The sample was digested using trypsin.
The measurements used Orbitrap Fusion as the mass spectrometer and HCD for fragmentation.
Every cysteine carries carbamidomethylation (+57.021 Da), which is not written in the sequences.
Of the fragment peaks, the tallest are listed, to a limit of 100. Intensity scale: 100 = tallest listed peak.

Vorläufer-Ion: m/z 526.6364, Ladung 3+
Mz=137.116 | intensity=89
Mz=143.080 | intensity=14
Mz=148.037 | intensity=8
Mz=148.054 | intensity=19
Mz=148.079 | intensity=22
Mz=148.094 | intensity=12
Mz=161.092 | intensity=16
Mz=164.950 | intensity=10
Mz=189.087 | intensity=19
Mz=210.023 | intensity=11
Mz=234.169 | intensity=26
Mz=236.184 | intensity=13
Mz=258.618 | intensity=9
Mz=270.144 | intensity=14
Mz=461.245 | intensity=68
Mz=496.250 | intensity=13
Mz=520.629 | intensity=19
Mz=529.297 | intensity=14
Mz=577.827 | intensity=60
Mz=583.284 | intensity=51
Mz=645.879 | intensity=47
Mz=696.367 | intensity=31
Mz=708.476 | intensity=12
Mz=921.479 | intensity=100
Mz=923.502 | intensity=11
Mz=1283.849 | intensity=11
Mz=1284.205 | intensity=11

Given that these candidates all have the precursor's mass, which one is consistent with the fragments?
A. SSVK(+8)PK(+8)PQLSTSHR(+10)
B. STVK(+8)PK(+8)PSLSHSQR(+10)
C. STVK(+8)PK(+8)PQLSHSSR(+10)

Pick C, STVK(+8)PK(+8)PQLSHSSR(+10). Count the b and y ions that match: 0 for A, 6 for B and 9 for C.

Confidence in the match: secure
Annotated peaks: y4 at 496.250, y5 +S at 583.284, y6 +L at 696.367, y8 +PQ at 921.479, y8++ at 461.245, y9++ +K(+8) at 529.297, y10++ +P at 577.827, y11++ +K(+8) at 645.879, b2 +ST at 189.087, b3-H2O at 270.144, a2 at 161.092, p-H2O+++ at 520.629, internal K(+8)P at 234.169, internal VK(+8) at 236.184